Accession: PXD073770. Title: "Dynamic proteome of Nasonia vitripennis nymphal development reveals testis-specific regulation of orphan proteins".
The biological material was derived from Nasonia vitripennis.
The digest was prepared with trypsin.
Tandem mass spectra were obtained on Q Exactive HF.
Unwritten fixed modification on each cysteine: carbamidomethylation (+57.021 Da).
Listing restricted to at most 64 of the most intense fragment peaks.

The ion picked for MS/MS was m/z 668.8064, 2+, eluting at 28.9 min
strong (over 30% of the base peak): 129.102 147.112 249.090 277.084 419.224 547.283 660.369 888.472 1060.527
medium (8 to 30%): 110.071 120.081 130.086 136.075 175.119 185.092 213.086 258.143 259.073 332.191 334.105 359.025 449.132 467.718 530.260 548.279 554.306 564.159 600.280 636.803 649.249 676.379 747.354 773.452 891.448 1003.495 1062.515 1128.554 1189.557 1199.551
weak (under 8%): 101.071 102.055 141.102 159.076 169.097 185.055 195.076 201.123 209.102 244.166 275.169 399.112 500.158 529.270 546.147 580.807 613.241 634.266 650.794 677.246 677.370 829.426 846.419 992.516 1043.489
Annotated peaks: y1-H2O 129.102, y10 1060.527, y6 660.369, y5 547.283, y4 419.224, a2 249.090, b2 277.084, y1 147.112, y8 888.472, y7 773.452, b2-H2O 259.073, y5-NH3 530.260, y2-NH3 258.143, y1-NH3 130.086, b5 564.159, y3 332.191, y11 1189.557, prec-CH4SO^2 636.803, b3 334.105, y9 1003.495, b4 449.132, b2-CH4SO 213.086, a6 649.249, immonium Q 101.071, b5-CH4SO 500.158, b6-CH4SO 613.241, y10-NH3 1043.489, b5-H2O 546.147, immonium E 102.055, b6 677.246, y5-H2O 529.270, y2 275.169
Candidates:
1. M(+15.99)EGDDIIQSGQK (prob. 0.99)
Monoisotopic mass: 1335.5976 Da
Error: +0.4 ppm
Matched intensity: 71%
Bonds covered: 11 of 11
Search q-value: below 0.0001
Neutral mass: 1335.598 Da
Residues whose order the peaks leave open: none